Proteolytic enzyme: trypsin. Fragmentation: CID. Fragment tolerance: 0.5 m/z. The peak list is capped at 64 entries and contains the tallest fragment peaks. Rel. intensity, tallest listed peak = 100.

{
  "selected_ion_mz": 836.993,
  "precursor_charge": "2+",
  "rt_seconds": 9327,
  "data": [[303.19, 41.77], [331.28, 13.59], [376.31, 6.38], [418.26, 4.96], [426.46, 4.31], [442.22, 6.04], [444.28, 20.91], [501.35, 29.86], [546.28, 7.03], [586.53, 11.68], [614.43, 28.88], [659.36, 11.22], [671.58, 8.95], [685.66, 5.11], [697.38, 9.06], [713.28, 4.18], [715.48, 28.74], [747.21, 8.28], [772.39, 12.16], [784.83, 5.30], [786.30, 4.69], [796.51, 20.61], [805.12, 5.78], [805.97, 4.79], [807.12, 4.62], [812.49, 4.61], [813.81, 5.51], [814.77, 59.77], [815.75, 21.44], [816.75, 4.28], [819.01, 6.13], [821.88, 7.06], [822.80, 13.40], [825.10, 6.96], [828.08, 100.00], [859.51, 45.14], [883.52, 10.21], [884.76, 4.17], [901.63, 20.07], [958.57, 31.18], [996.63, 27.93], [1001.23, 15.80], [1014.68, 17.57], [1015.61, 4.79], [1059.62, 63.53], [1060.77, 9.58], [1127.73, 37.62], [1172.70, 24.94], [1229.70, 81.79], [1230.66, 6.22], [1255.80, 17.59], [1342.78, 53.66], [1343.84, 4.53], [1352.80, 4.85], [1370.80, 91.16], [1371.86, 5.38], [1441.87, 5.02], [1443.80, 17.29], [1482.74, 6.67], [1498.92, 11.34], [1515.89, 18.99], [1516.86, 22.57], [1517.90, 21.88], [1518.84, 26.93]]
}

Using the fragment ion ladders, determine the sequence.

The 2+ precursor ion, m/z 836.993, has neutral mass 1671.971 Da.

For the y series, read from the C-terminus and start from water plus a proton (19.018):
y 303.19: +284.17 = a gap that may be F + H, or H + M(+15.99), or Q + R (this step gives no order)
y 418.26: +115.07 = D
y 546.28: +128.02 = Q
y 659.36: +113.08 = L/I
y 772.39: +113.03 = L/I
y 859.51: +87.12 = S
y 958.57: +99.06 = V
y 1059.62: +101.05 = T
y 1172.70: +113.08 = L/I
y 1229.70: +57.00 = G
y 1342.78: +113.08 = L/I
Whole peptide (MH+) minus the last y ion: 330.20 = T with the terminal +229.16

b ladder, read from the N-terminal end, beginning with a proton (1.007):
b1 331.28: +330.27 = T with the terminal +229.16
b2 444.28: +113.00 = L/I
b3 501.35: +57.07 = G
b4 614.43: +113.08 = L/I
b5 715.48: +101.05 = T
b 901.63: +186.15 = a gap that may be W, or A + D, or E + G, or S + V (this step gives no order)
b 1014.68: +113.05 = L/I
b 1127.73: +113.05 = L/I
b 1255.80: +128.07 = Q
b 1370.80: +115.00 = D
b 1441.87: +71.07 = A
b 1498.92: +57.05 = G
Step from the last b ion to MH+ less water: 156.05 = R

For the matched peptide, [+229.1629]-TLGLTVSLIQDAGR, the calculated mass is 1671.972 Da. Telling L from I takes more than these masses.

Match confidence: confident
Fragment matches:
303.19: y3
418.26: y4
546.28: y5
659.36: y6
772.39: y7
859.51: y8
958.57: y9
1059.62: y10
1172.70: y11
1229.70: y12
1342.78: y13
331.28: b1
444.28: b2
501.35: b3
614.43: b4
715.48: b5
901.63: b7
1014.68: b8
1127.73: b9
1255.80: b10
1370.80: b11
1441.87: b12
1498.92: b13
426.46: b2-H2O
697.38: b5-H2O
796.51: b6-H2O
883.52: b7-H2O
996.63: b8-H2O
1352.80: b11-H2O
586.53: a4
828.08: precursor-H2O(2+)
1015.61: b8 iso1
1060.77: y10 iso1
1230.66: y12 iso1
1343.84: y13 iso1
1371.86: b11 iso1